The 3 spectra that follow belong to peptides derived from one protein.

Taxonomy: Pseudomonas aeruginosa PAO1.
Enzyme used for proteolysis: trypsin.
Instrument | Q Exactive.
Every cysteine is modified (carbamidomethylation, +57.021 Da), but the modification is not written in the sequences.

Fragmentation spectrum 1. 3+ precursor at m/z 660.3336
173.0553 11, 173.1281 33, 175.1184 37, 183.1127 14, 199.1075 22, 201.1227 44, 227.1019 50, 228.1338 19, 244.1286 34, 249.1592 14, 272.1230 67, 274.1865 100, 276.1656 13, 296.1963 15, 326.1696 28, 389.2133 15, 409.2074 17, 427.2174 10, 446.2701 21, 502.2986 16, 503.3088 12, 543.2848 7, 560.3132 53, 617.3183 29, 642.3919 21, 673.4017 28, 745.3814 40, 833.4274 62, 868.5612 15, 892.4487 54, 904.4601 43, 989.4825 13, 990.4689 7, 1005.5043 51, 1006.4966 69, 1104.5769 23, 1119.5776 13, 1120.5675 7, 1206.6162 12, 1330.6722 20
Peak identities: 173.0553 [b2]; 173.1281 [int. VT-CO]; 175.1184 [y1]; 183.1127 [int. VT-H2O]; 199.1075 [int. TP]; 201.1227 [int. VT]; 227.1019 [int. PE]; 228.1338 [int. LN]; 244.1286 [a3]; 272.1230 [b3]; 276.1656 [y2]; 326.1696 [int. PEV]; 427.2174 [int. TPEV]; 446.2701 [y4]; 543.2848 [y5-NH3]; 560.3132 [y5]; 617.3183 [y11++]; 673.4017 [y6]; 833.4274 [y7]; 904.4601 [y8]; 1005.5043 [y9]; 1104.5769 [y10]; 1330.6722 [y12]
Possible identities:
1) DGVIYTPEVTACLNGITR (confidence 0.99)

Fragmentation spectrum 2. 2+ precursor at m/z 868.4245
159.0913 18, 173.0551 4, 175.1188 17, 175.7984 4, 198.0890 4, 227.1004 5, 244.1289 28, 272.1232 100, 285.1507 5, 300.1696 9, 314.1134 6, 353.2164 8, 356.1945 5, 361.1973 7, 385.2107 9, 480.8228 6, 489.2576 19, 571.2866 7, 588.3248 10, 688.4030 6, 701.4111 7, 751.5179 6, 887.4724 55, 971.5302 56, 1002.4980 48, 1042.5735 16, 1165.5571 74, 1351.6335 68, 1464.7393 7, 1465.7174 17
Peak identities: 159.0913 [immonium W]; 173.0551 [b2]; 175.1188 [y1]; 244.1289 [a3]; 272.1232 [b3]; 300.1696 [int. IW]; 361.1973 [y2]; 385.2107 [b4]; 489.2576 [y3]; 571.2866 [b5]; 588.3248 [y4]; 701.4111 [y5]; 887.4724 [y7]; 1002.4980 [y8]; 1165.5571 [y9]; 1351.6335 [y10]; 1464.7393 [y11]
Possible identities:
1) DGVIWYDGELVQWR (confidence 0.99)

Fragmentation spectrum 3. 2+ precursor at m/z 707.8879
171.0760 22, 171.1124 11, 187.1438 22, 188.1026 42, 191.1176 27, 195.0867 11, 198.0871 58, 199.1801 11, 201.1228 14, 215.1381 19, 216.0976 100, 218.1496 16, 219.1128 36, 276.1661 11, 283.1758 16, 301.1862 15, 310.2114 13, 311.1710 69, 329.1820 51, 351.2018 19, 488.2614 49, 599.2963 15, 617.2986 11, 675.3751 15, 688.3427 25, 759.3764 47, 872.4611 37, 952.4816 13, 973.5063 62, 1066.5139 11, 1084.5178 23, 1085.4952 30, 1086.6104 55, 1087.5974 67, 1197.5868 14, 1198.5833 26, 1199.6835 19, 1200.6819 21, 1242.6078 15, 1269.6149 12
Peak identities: 187.1438 [int. TI-CO]; 188.1026 [a2]; 195.0867 [int. HG]; 198.0871 [b2-H2O]; 215.1381 [int. TI]; 216.0976 [b2]; 301.1862 [a3]; 311.1710 [b3-H2O]; 329.1820 [b3]; 351.2018 [y3]; 488.2614 [y4]; 599.2963 [y5-H2O]; 617.2986 [y5]; 688.3427 [y6]; 759.3764 [y7]; 872.4611 [y8]; 973.5063 [y9]; 1199.6835 [y11]; 1200.6819 [y11 isotope]
Possible identities:
1) NTILTLAAEHGFK (confidence 0.99)

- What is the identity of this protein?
  Branched-chain-amino-acid aminotransferase (ilvE, O86428).

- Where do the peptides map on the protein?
  DGVIWYDGELVQWR (7-20), DGVIYTPEVTACLNGITR (205-222), NTILTLAAEHGFK (223-235).

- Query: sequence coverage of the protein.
  45 of 307 residues, which is 15%.